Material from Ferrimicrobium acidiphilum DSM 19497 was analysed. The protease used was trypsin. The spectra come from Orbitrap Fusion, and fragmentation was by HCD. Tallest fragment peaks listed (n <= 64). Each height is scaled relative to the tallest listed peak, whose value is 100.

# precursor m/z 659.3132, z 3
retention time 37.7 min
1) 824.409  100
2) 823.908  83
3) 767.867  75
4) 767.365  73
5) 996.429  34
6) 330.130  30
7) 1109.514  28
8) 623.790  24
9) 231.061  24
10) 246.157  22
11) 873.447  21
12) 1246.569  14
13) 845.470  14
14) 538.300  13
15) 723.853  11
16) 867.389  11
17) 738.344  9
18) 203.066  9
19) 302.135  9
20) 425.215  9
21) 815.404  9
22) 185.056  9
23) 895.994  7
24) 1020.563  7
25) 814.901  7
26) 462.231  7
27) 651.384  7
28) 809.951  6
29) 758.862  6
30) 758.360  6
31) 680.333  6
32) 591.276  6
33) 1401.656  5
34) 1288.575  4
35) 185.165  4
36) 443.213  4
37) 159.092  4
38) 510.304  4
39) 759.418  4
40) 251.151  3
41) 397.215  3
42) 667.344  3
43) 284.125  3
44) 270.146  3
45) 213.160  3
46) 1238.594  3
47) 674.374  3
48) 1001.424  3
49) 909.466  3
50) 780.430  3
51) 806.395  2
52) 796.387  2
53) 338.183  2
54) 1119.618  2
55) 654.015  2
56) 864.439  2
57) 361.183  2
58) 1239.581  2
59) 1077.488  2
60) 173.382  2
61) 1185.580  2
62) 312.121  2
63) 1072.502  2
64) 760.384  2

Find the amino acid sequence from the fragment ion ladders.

Precursor record: m/z 659.3132 | charge 3+ | neutral mass 1974.918 Da.

y series, C-terminal residue first, counted from water plus a proton (19.018):
y2 246.157: +227.139 = a gap that could be A + R, or L/I + N, or Q + V
y3 361.183: +115.026 = D
y4 462.231: +101.048 = T
y5 591.276: +129.045 = E
y6 738.344: +147.068 = F
y7 867.389: +129.045 = E
y8 996.429: +129.040 = E
y9 1109.514: +113.085 = L/I
y10 1246.569: +137.055 = H
The last y ion falls 729.36 short of MH+, which corresponds to a gap, not read here

Series: b; read from: N-terminus; start: a proton (1.007):
b2 231.061: +230.054 = perhaps D + D
b3 330.130: +99.069 = V
b4 443.213: +113.083 = L/I
b ion 1238.594: +795.381 = a gap, not read here

Joining the ladders at b 443.213 and y 1246.569: 287.15 = a gap that could be M + R

Reading, N- to C-terminus: [gap 230.054]VL[gap 287.15]HLEEFETD[gap 227.139] (unresolved stretches are given as masses). Each L may be isoleucine.

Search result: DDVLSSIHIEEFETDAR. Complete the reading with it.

230.054 Da is DD, whose residues add up to 230.054.
287.15 Da is SSI, whose residues add up to 287.148.
227.139 Da is AR, whose residues add up to 227.138.
Whole peptide: calculated 1974.917 Da, measured 1974.918.

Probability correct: 0.99
Peak labels:
ion	m/z
internal VL-CO	185.165
a_2	203.066
internal VL	213.160
b_2	231.061
y_2	246.157
internal IH	251.151
a_3	302.135
b_3-H2O	312.121
b_3	330.130
internal SIH	338.183
y_3	361.183
b_8-H2O++	425.215
b_4	443.213
y_4	462.231
y_5	591.276
y_10++	623.790
y_11++	680.333
y_12++	723.853
y_6	738.344
y_13-H2O++	758.360
y_13-H2O++ iso1	758.862
y_13++	767.365
y_13++ iso1	767.867
y_14-H2O++	814.901
y_14-H2O++ iso1	815.404
y_14++	823.908
y_14++ iso1	824.409
y_15-H2O++	864.439
y_7	867.389
y_15++	873.447
y_8	996.429
y_9	1109.514
b_11	1238.594
y_10	1246.569